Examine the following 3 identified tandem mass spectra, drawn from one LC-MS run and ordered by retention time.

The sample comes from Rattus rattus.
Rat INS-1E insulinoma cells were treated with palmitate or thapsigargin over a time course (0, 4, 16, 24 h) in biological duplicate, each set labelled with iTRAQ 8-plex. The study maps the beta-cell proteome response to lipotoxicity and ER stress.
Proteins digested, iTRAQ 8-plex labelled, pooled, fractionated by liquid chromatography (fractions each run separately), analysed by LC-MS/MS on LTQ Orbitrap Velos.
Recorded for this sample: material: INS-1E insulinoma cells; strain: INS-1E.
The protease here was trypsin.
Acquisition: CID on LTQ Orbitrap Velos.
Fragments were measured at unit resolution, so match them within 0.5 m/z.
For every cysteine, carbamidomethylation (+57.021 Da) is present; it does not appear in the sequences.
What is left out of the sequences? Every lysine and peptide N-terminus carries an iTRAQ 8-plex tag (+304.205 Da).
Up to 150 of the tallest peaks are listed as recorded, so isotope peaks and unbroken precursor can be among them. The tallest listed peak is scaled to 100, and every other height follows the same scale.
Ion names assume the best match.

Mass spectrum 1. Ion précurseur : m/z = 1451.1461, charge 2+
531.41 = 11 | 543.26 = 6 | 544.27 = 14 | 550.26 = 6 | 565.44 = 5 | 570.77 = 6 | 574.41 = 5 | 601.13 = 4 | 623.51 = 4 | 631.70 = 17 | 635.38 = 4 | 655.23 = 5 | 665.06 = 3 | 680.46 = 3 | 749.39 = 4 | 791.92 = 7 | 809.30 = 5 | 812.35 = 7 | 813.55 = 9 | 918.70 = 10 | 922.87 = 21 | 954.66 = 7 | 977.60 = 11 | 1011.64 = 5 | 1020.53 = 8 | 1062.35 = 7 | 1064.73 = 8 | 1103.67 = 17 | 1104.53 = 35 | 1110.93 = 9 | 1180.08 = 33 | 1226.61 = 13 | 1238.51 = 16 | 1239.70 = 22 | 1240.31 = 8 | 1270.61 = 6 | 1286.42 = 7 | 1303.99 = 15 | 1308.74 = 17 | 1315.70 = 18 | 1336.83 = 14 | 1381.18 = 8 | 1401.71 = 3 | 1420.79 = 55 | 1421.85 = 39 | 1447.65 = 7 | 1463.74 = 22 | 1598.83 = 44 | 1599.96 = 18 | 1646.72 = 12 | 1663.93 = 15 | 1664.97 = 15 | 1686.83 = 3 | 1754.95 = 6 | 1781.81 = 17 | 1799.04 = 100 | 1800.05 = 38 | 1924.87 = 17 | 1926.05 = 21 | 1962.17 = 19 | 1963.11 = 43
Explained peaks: 812.35 [y6]; 1103.67 [y8 +YQ]; 1303.99 [y10 +SL]; 1463.74 [y11 +C]; 1663.93 [y13 +SI]; 1924.87 [y15 +CT]; 574.41 [b3 +GIV]; 977.60 [b6 +DQC]; 1238.51 [b8 +CT]; 1598.83 [b11 +SIC]; 1799.04 [b13 +SL]; 1962.17 [b14 +Y]; 1646.72 [y13-NH3]; 1308.74 [b9-NH3]; 1420.79 [b10-H2O]; 1781.81 [b13-NH3]; 1421.85 [b10-H2O iso1]; 1599.96 [b11 iso1]; 1664.97 [y13 iso1]; 1800.05 [b13 iso1]; 1926.05 [y15 iso1]
Shortlist:
* GIVDQCCTSICSLYQLENYCN | 0.90

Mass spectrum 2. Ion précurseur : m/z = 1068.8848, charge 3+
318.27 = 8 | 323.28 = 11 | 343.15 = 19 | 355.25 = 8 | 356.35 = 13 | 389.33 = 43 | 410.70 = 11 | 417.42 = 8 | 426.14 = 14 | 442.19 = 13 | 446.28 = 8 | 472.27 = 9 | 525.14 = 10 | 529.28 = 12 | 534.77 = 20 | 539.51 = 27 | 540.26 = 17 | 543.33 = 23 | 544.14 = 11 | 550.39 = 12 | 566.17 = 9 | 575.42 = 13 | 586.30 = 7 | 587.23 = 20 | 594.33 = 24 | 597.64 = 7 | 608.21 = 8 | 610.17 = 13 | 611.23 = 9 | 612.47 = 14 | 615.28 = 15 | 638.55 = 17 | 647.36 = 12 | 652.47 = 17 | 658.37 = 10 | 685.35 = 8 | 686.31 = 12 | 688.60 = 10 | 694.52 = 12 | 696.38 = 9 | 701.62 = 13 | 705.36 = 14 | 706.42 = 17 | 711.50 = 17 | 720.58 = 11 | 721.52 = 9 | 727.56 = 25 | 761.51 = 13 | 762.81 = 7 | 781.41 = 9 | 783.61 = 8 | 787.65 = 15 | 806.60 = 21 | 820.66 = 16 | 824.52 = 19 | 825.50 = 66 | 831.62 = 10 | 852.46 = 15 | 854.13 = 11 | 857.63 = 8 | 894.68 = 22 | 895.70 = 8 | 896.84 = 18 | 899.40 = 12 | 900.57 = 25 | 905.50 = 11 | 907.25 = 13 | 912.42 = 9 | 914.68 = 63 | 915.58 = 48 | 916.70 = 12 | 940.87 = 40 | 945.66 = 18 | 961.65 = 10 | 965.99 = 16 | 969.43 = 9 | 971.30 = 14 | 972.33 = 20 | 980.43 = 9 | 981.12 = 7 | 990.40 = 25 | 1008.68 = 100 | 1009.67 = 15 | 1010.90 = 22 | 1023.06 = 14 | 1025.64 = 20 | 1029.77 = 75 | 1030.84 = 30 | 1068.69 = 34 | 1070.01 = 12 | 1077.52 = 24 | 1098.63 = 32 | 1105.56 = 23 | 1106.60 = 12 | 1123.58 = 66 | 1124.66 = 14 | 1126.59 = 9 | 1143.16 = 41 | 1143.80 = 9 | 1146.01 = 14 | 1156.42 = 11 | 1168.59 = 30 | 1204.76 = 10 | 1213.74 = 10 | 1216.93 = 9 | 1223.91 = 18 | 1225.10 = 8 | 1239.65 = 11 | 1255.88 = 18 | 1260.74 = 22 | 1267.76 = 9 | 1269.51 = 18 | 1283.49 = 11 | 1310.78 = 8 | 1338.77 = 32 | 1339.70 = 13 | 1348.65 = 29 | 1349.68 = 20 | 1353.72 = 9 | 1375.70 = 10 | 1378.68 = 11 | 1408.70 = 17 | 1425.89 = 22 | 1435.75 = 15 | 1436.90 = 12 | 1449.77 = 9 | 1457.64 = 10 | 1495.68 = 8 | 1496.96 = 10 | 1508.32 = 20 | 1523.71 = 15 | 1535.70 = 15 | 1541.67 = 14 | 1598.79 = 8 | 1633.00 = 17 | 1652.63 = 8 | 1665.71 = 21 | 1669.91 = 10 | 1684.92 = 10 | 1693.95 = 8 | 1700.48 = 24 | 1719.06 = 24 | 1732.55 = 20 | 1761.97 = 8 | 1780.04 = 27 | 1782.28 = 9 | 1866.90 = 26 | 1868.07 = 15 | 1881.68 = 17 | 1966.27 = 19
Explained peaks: 389.33 [y3 +LTR]; 914.68 [y8]; 1029.77 [y9 +D]; 1338.77 [y12 +PVL]; 1425.89 [y13 +S]; 1496.96 [y14 +A]; 711.50 [b4]; 824.52 [b5 +I]; 1008.68 [b7 +AL]; 1123.58 [b8 +D]; 1348.65 [b11 +PGA]; 1435.75 [b12 +S]; 1780.04 [b16]; 1866.90 [b17 +S]; 597.64 [y5-H2O]; 1310.78 [y27-H2O++]; 1408.70 [b26++ or y13-NH3]; 1009.67 [b7 iso1]; 1030.84 [y9 iso1]; 1124.66 [b8 iso1]; 1339.70 [y12 iso1]; 1349.68 [b11 iso1]; 1436.90 [b12 iso1]; 1868.07 [b17 iso1]
Shortlist:
* DM[Oxidation]GSIALDPGASTDGASPVLDPSDLILTR | 0.90

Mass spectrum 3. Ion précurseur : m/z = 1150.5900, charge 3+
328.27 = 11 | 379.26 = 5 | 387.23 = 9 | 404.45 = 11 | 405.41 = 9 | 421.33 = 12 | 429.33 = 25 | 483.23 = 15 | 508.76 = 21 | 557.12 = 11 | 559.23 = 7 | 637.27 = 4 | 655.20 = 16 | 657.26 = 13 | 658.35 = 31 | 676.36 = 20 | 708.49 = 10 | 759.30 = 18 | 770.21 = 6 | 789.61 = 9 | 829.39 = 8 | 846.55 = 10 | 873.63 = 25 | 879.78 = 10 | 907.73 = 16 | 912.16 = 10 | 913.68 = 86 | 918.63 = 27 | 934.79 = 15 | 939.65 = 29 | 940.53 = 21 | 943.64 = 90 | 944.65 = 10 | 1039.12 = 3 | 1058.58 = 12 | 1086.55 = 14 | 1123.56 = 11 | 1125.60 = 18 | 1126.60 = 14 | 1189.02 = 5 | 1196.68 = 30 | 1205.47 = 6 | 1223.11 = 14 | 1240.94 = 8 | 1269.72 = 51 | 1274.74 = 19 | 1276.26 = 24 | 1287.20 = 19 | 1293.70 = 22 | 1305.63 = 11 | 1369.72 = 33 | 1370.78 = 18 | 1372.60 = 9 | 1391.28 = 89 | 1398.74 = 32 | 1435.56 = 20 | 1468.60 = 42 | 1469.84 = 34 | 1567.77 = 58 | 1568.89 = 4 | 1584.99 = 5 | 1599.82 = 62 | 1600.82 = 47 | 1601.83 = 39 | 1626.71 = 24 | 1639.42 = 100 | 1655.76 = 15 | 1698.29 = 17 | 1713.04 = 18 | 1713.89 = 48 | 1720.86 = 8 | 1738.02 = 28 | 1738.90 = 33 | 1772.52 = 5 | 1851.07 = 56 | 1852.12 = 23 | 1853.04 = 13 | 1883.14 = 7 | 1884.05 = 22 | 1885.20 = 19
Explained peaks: 387.23 [y3 +VIR]; 676.36 [y5 +CE]; 789.61 [y6 +L]; 846.55 [y7 +G]; 943.64 [y8 +P]; 1058.58 [y9 +D]; 1274.74 [y11 +SE]; 1599.82 [y14 +PLD]; 1713.04 [y15 +L]; 1883.14 [y17 +GI]; 404.45 [b1 +V]; 1125.60 [b7]; 1369.72 [b9 +DE]; 1468.60 [b10 +V]; 1567.77 [b11 +V]; 1738.02 [b13 +GI]; 1851.07 [b14 +L]; 1196.68 [b19++]; 829.39 [y7-NH3]; 1372.60 [y12-NH3]; 1720.86 [b13-NH3]; 1293.70 [b21-H2O++]; 913.68 [y16++ or b5]; 944.65 [y8 iso1]; 1126.60 [b7 iso1]; 1370.78 [b9 iso1]; 1568.89 [b11 iso1]; 1600.82 [y14 iso1]; 1738.90 [b13 iso1]; 1852.12 [b14 iso1]
Shortlist:
* VSFFQPDDEVVGILPLDSEDPGLCEVIR | 0.99